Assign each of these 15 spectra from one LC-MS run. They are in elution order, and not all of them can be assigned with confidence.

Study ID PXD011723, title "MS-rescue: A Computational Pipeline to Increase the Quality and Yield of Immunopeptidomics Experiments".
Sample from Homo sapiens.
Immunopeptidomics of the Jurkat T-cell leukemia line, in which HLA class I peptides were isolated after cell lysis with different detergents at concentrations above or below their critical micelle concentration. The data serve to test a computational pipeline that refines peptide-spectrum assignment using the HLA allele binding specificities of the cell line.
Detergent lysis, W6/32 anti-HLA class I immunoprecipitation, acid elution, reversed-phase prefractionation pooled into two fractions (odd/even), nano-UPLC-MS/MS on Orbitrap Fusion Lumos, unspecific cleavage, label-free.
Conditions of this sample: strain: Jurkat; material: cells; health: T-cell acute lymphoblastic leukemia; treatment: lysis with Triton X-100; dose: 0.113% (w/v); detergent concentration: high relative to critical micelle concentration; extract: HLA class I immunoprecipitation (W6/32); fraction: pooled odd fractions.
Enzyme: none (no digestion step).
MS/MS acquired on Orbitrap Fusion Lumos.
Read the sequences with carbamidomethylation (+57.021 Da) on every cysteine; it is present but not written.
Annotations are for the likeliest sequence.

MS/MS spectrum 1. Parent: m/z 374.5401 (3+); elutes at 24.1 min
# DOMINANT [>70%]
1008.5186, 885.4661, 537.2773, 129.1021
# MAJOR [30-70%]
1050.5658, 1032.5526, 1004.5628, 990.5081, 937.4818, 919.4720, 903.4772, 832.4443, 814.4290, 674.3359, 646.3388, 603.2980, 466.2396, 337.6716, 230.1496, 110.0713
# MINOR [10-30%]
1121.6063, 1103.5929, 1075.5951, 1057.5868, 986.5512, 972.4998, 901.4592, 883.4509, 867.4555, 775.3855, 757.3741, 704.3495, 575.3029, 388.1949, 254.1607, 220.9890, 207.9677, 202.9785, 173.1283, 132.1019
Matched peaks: H immonium (110.0713), y1 (132.1019), b6++ (337.6716), b7++ (388.1949), int PRPD (466.2396), b5 (537.2773), int PRPDH (603.2980), a6 (646.3388), b6 (674.3359), int PRPDHT (704.3495), b7-H2O (757.3741), b7 (775.3855), b8-H2O (885.4661), b8 (903.4772), b9-H2O (972.4998), b9 (990.5081), y9-H2O (1032.5526), y9 (1050.5658), prec (1121.6063)
Interpretation: APRPDHTKSI (confident)
Modified residues: none
Chemical formula: C48H80N16O15
Precursor mass error: -0.4 ppm
Intensity explained: 52%
Bonds covered: 6 of 9
Taxon: Homo sapiens
Residues whose order the peaks leave open: P2-D5

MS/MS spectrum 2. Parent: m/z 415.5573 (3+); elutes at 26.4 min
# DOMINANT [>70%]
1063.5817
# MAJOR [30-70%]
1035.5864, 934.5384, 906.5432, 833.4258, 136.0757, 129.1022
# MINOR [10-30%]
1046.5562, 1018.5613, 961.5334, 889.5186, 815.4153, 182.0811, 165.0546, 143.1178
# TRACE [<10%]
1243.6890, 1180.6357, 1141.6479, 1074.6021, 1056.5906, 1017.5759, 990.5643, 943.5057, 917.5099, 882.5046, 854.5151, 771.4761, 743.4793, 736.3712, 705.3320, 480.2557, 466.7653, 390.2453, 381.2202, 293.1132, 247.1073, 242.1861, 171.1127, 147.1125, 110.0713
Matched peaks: Y immonium (136.0757), y1 (182.0811), y2-H2O (293.1132), a6 (743.4793), b6 (771.4761), a7 (906.5432), b7-NH3 (917.5099), b7 (934.5384), a8 (1035.5864), b8-NH3 (1046.5562), b8 (1063.5817)
Interpretation: KRRKMAYEY (probable)
Modified residues: none
Chemical formula: C55H89N17O14S
Precursor mass error: +0.4 ppm
Intensity explained: 58%
Bonds covered: 3 of 8
Taxon: Homo sapiens
Residues whose order the peaks leave open: K1-A6

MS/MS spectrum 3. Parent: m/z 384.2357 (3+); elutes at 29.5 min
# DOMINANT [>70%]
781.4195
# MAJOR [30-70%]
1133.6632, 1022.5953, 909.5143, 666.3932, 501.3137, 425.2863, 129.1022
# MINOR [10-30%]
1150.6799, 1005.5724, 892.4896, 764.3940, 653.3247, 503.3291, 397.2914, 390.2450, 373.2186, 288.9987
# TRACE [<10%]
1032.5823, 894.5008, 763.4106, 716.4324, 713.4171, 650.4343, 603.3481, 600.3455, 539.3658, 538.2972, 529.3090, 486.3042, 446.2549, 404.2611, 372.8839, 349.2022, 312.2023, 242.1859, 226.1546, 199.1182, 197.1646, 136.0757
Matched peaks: y1-H2O (129.1022), Y immonium (136.0757), b2 (242.1859), y3-NH3 (373.2186), y3 (390.2450), y7-H2O++ (446.2549), y4-NH3 (486.3042), y4 (503.3291), y5 (666.3932), y6-H2O (763.4106), y6-NH3 (764.3940), y6 (781.4195), y7-NH3 (892.4896), y7 (909.5143), y8-NH3 (1005.5724), y8 (1022.5953)
Interpretation: KLKDYLRSK (confident)
Modified residues: none
Chemical formula: C52H91N15O14
Precursor mass error: -1.5 ppm
Intensity explained: 58%
Bonds covered: 6 of 8
Taxon: Homo sapiens
Residues whose order the peaks leave open: R7-K9

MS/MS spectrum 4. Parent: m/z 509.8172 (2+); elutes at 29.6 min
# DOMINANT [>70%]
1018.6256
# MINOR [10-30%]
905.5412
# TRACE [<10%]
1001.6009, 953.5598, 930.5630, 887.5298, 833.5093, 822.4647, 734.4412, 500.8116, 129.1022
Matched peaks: prec-H2O++ (500.8116), y6-NH3 (734.4412), y7-NH3 (833.5093), b8 (887.5298), y8-NH3 (930.5630), prec (1018.6256)
Interpretation: APVGIRHRL (possible)

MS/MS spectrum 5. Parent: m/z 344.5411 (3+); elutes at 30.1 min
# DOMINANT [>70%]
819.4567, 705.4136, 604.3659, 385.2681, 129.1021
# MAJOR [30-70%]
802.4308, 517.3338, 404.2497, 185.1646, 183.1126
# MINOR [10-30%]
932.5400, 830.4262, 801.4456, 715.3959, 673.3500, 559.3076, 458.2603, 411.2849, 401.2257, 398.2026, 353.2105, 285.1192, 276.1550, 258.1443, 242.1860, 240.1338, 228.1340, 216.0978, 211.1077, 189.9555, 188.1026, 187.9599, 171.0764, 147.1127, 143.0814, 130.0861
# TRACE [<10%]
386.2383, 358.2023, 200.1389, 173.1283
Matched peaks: y1-H2O (129.1021), y1-NH3 (130.0861), y1 (147.1127), a2 (185.1646), int NT-CO (188.1026), int LN-CO (200.1389), int NT (216.0978), int LN (228.1340), int LK (242.1860), y2-H2O (258.1443), y2 (276.1550), y6++ (353.2105), y3-H2O (386.2383), y7-H2O++ (401.2257), y3 (404.2497), y8-NH3++ (458.2603), y4 (517.3338), y5 (604.3659), y6 (705.4136), y7-H2O (801.4456), y7-NH3 (802.4308), y7 (819.4567), y8 (932.5400)
Interpretation: VLNTSLKEK (confident)
Modified residues: none
Chemical formula: C45H82N12O15
Precursor mass error: -0.8 ppm
Intensity explained: 71%
Bonds covered: 8 of 8
Taxon: Homo sapiens
Residues whose order the peaks leave open: none

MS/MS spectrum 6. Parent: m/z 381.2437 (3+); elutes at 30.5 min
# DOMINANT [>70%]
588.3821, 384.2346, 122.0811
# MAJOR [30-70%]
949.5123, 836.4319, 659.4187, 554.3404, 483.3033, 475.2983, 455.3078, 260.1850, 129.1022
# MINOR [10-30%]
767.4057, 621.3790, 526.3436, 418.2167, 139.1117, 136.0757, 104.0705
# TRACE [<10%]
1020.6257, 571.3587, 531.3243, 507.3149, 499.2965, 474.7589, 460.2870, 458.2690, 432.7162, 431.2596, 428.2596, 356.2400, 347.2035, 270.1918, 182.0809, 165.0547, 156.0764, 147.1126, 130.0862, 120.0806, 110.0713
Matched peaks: y1-H2O (129.1022), y1-NH3 (130.0862), y1 (147.1126), b2 (270.1918), a3 (356.2400), b3 (384.2346), y8-NH3++ (428.2596), a4 (455.3078), y4-NH3 (458.2690), y4 (475.2983), b4 (483.3033), a5 (526.3436), b5 (554.3404), y5-NH3 (571.3587), y5 (588.3821), y6 (659.4187)
Interpretation: RLNVAITRAK (confident)
Modified residues: none
Chemical formula: C49H92N18O13
Precursor mass error: +0.1 ppm
Intensity explained: 55%
Bonds covered: 6 of 9
Taxon: Homo sapiens
Residues whose order the peaks leave open: R1-L2, T7-A9

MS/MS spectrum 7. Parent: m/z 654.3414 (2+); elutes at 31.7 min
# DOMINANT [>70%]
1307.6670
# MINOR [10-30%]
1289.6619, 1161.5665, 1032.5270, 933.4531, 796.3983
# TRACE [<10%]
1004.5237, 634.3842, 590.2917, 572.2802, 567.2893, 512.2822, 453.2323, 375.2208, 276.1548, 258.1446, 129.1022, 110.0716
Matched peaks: H immonium (110.0716), y1-H2O (129.1022), y2-H2O (258.1446), y2 (276.1548), y3 (375.2208), y4 (512.2822), y9-H2O++ (567.2893), b9-H2O++ (572.2802), b6 (796.3983), b7 (933.4531), a8 (1004.5237), b8 (1032.5270), b9 (1161.5665), prec (1307.6670)
Interpretation: RVYYVDHVEK (probable)
Modified residues: none
Chemical formula: C60H90N16O17
Precursor mass error: +1.0 ppm
Intensity explained: 91%
Bonds covered: 4 of 9
Taxon: Homo sapiens
Residues whose order the peaks leave open: R1-D6

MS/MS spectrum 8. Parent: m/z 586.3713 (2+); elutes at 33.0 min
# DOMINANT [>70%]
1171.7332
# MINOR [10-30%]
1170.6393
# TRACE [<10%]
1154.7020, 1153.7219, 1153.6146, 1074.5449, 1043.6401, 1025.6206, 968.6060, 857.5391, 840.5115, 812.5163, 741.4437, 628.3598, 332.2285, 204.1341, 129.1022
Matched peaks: y1-H2O (129.1022), y2 (204.1341), y3 (332.2285), b5 (628.3598), b6 (741.4437), a7 (812.5163), b7 (840.5115), b8 (968.6060), b9 (1025.6206), prec (1171.7332)
Interpretation: RVMQIIVKGK (confident)
Modified residues: none
Chemical formula: C52H98N16O12S
Precursor mass error: +0.8 ppm
Intensity explained: 82%
Bonds covered: 5 of 9
Taxon: Homo sapiens
Residues whose order the peaks leave open: R1-I5

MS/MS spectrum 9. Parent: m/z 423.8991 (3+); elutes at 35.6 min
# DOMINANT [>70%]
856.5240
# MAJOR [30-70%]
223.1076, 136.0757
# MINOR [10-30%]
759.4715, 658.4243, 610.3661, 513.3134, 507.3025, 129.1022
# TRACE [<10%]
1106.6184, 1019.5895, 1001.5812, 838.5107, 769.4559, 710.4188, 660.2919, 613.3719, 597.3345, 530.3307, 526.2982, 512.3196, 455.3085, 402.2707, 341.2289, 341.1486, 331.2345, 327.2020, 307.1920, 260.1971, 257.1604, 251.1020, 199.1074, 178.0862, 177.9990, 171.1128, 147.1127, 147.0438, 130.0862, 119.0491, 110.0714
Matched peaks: y1-H2O (129.1022), y1-NH3 (130.0862), Y immonium (136.0757), y1 (147.1127), int PT-CO (171.1128), int PT (199.1074), a2 (223.1076), b2 (251.1020), int KQ (257.1604), y2 (260.1971), int PTK (327.2020), y3 (331.2345), y4 (402.2707), int PTKQA (526.2982), y5 (530.3307), int PTKQAA (597.3345), y6 (658.4243), y7 (759.4715), y8-H2O (838.5107), y8 (856.5240), y9-H2O (1001.5812), y9 (1019.5895), y10 (1106.6184)
Interpretation: YSYPTKQAALK (confident)
Modified residues: none
Chemical formula: C59H92N14O17
Precursor mass error: -0.8 ppm
Intensity explained: 77%
Bonds covered: 10 of 10
Taxon: Homo sapiens
Residues whose order the peaks leave open: none

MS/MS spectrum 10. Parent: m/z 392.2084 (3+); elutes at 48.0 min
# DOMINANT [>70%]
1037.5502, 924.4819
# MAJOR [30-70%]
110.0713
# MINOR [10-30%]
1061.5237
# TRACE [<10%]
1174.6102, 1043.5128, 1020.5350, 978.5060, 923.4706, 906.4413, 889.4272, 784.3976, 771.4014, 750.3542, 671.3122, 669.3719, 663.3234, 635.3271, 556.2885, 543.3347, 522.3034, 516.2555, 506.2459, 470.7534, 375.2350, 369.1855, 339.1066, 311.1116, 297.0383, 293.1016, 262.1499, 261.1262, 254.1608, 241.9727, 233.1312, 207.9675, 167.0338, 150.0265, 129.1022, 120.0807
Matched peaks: H immonium (110.0713), F immonium (120.0807), int PR (254.1608), int PRD (369.1855), y3 (375.2350), y7++ (470.7534), b4 (506.2459), int PRDF (516.2555), y4 (522.3034), int PRDFF (663.3234), y5 (669.3719), int PRDFFS (750.3542), y6 (784.3976), y7-NH3 (923.4706), y8 (1037.5502), b8 (1043.5128), prec (1174.6102)
Interpretation: HPRDFFSRL (confident)
Modified residues: none
Chemical formula: C54H79N17O13
Precursor mass error: -0.8 ppm
Intensity explained: 53%
Bonds covered: 7 of 8
Taxon: Homo sapiens
Residues whose order the peaks leave open: S7-R8

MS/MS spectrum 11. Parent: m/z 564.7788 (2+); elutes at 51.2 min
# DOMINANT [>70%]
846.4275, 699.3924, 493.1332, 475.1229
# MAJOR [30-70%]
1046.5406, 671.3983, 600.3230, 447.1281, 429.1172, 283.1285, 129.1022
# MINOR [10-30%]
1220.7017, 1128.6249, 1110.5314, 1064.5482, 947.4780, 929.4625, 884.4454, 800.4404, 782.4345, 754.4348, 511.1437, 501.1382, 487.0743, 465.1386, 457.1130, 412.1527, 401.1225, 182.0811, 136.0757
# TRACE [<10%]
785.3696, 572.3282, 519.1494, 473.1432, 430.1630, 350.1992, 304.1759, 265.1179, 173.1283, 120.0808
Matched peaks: F immonium (120.0808), Y immonium (136.0757), y1 (182.0811), y2-H2O (265.1179), y2 (283.1285), b2 (304.1759), b6++ (350.1992), y3-H2O (412.1527), y3 (430.1630), a5 (572.3282), b5 (600.3230), a6 (671.3983), b6 (699.3924), b7-CH4SO (782.4345), b7 (846.4275), b8-H2O (929.4625), b8 (947.4780)
Interpretation: FRAPQVM(+15.99)TY (confident)
Modified residues: oxidation on M7
Chemical formula: C51H77N13O14S
Precursor mass error: -0.3 ppm
Intensity explained: 42%
Bonds covered: 5 of 8
Taxon: Homo sapiens
Residues whose order the peaks leave open: F1-R2, A3-Q5

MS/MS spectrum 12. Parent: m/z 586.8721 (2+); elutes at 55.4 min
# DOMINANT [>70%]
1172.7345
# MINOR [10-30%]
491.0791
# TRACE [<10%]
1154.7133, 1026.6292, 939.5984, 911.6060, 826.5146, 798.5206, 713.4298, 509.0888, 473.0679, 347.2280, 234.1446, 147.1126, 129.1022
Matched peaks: a2 (129.1022), y1 (147.1126), y2 (234.1446), y3 (347.2280), b7 (713.4298), a8 (798.5206), b8 (826.5146), a9 (911.6060), b9 (939.5984), b10 (1026.6292), prec (1172.7345)
Interpretation: VGRLVSTLISK (possible); or RVLSVTGILSK (unlikely)
The fragments do not clearly separate these candidates.

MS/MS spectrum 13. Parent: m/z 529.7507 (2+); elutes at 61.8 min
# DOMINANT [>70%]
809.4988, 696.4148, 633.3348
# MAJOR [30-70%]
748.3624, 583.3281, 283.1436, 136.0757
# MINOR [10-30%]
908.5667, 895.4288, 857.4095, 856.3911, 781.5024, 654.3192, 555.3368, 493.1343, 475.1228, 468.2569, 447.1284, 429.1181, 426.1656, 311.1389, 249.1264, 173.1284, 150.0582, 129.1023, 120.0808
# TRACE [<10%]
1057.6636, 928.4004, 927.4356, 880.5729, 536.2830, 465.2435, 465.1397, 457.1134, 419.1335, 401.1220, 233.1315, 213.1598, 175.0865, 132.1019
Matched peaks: F immonium (120.0808), Y immonium (136.0757), a2 (283.1436), b2 (311.1389), b3 (426.1656), y4 (465.2435), int PANGK (468.2569), y5 (536.2830), y6 (633.3348), y7 (748.3624), y8 (895.4288)
Interpretation: YFDPANGKF (confident)
Modified residues: none
Chemical formula: C51H67N11O14
Precursor mass error: -0.0 ppm
Intensity explained: 37%
Bonds covered: 5 of 8
Taxon: Homo sapiens
Residues whose order the peaks leave open: N6-F9

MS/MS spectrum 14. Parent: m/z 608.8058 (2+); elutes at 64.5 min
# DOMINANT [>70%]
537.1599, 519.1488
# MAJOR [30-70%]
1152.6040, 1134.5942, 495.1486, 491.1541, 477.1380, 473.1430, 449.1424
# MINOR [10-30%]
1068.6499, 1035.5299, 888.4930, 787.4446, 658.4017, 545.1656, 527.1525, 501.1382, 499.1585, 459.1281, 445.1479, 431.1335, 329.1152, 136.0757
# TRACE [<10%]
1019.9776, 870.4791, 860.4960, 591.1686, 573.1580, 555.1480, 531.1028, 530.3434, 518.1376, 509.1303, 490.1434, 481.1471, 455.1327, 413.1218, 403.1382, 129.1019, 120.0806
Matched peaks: F immonium (120.0806), Y immonium (136.0757), y2 (329.1152), b4 (530.3434), b5 (658.4017), b6 (787.4446), a7 (860.4960), b7-H2O (870.4791), b7 (888.4930), b8 (1035.5299)
Interpretation: FRLLQETM(+15.99)Y (probable)
Modified residues: oxidation on M8
Chemical formula: C55H85N13O16S
Precursor mass error: +1.0 ppm
Intensity explained: 15%
Bonds covered: 5 of 8
Taxon: Homo sapiens
Residues whose order the peaks leave open: F1-L4

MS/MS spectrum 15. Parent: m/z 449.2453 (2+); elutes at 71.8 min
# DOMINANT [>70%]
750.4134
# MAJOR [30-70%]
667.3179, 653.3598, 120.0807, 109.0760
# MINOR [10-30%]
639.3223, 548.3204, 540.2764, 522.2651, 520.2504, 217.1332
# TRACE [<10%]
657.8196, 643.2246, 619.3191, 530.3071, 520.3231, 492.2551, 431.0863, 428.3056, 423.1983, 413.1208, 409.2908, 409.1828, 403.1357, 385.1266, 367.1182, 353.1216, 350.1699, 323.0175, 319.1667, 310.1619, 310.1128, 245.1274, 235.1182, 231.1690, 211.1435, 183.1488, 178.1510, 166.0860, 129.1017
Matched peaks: F immonium (120.0807), int PL-CO (183.1488), int PL (211.1435), a2 (217.1332), y2 (231.1690), b2 (245.1274), int DGH (310.1128), int DGHV (409.1828), int LDGH (423.1983), int PLDGH (520.2504), y5-H2O (522.2651), y5 (540.2764), int PLDGHV (619.3191), a6 (639.3223), y6 (653.3598), b6 (667.3179), y7 (750.4134)
Interpretation: FPLDGHVL (confident)
Modified residues: none
Chemical formula: C43H64N10O11
Precursor mass error: +0.5 ppm
Intensity explained: 66%
Bonds covered: 4 of 7
Taxon: Homo sapiens
Residues whose order the peaks leave open: D4-H6, V7-L8